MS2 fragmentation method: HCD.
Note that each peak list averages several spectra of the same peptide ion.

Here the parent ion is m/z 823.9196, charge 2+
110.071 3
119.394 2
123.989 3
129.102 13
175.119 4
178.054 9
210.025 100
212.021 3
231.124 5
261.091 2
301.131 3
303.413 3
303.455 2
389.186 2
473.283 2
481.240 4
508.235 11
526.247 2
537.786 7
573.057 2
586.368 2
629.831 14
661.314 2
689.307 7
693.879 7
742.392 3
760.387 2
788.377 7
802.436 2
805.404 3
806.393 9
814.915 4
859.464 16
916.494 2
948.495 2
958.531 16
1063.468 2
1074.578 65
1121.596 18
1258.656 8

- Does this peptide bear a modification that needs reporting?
  No, none to report.

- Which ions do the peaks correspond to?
    175.119 y1
  473.283 y4
  586.368 y5
  802.436 y7
  859.464 y8
  958.531 y9
  1121.596 y10
  1258.656 y11
  629.831 y11(2+)
  693.879 y12(2+)
  261.091 b2
  389.186 b3
  526.247 b4
  689.307 b5
  788.377 b6
  508.235 b4-H2O
  661.314 a5
  760.387 a6
  814.915 parent-H2O(2+)
  110.071 imm. H

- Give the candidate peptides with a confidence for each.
  1. MEKHYVGSEIGQLR [0.99]

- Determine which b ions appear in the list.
  b2, b3, b4, b5 and b6.

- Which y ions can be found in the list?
  y1, y4, y5, y7, y8, y9, y10, y11 and y12.

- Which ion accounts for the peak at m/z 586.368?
  The signal at m/z 586.368 is annotated y5: the last 5 residues (IGQLR), charge 1+.